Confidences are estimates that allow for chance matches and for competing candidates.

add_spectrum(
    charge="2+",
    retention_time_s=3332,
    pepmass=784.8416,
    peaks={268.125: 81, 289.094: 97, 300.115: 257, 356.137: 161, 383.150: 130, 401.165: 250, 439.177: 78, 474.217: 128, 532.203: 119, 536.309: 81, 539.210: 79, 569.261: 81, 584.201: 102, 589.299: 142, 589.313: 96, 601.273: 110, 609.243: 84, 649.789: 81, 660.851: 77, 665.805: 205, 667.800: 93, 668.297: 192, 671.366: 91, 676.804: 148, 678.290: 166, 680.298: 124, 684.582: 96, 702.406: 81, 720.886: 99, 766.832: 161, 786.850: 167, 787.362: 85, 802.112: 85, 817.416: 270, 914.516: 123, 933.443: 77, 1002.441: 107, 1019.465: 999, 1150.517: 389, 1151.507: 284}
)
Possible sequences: {"DTTTMSDDIDWLR": "99%"}
Mods: none; Molecular formula: C65H101N17O26S; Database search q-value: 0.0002; Measured neutral mass: 1567.669 Da; Specificity: one end was not made by the enzyme
Fragment assignments: 300.115 b3-H2O, 401.165 b4-H2O, 532.203 b5-H2O, 589.313 y4, 667.800 y11-H2O++, 668.297 y11-NH3++, 676.804 y11++, 702.406 y5, 817.416 y6, 1002.441 y8-NH3, 1019.465 y8, 1150.517 y9

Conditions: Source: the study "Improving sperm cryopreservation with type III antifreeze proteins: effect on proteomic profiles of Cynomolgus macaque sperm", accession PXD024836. Conditions of this sample: organism: Macaca fascicularis; material: sperm. Protease used: trypsin. Instrument = timsTOF Pro.